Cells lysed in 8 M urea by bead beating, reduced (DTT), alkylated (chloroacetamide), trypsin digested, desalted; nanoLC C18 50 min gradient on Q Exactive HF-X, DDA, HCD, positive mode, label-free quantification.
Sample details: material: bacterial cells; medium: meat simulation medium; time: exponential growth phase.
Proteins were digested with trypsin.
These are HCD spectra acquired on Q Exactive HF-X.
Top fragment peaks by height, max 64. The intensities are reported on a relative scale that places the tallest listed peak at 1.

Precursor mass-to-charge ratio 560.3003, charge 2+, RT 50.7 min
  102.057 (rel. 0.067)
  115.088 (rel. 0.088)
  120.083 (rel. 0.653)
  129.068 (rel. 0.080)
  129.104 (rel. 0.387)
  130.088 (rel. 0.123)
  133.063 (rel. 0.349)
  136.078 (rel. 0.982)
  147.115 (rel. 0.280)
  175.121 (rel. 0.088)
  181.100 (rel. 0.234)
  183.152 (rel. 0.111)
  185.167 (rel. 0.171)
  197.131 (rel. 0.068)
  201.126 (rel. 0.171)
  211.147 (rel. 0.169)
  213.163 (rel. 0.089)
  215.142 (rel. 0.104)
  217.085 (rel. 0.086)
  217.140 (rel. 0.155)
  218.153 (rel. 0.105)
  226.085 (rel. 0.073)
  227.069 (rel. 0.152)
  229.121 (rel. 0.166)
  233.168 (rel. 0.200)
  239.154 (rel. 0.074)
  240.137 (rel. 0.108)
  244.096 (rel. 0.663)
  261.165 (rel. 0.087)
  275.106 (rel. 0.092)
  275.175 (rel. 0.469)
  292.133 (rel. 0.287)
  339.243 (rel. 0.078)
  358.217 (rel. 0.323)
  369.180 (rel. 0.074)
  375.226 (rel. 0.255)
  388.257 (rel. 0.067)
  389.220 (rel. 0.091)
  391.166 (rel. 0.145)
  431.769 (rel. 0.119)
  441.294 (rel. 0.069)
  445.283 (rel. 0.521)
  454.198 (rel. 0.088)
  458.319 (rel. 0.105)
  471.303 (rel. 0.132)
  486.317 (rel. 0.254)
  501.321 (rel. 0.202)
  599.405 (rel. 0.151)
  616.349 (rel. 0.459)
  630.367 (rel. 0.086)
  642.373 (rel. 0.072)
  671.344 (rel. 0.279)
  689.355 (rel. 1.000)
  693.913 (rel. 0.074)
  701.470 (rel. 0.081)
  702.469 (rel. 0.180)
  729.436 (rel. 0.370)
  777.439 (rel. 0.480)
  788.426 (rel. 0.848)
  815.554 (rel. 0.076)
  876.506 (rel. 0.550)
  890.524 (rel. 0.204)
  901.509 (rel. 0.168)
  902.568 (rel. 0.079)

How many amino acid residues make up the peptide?
9 residues in total.

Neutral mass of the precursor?
1118.586 Da, calculated as (m/z − 1.00728) × 2.

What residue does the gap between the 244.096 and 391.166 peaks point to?
Here the gap is 147.070, a match for phenylalanine (F) with its residue mass of 147.068.

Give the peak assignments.
120.08 → imm(F)
175.12 → y1
226.09 → b2-H2O
227.07 → b2-NH3
244.10 → b2
391.17 → b3
501.32 → y4
616.35 → y5
729.44 → y6
876.51 → y7

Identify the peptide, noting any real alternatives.
DQFIDLVNR (prob. 0.99)

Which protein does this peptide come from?
Pyrimidine-nucleoside phosphorylase (MX635_09400, A0AAW8RCJ6, Carnobacterium divergens), residues 137 to 145; the same sequence is also encoded elsewhere (other genes: 1).

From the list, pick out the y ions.
y1, y4, y5, y6 and y7.

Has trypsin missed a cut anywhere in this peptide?
None.

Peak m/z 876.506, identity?
mz=876.506; ion=y7; description=the last 7 residues (FIDLVNR), charge 1+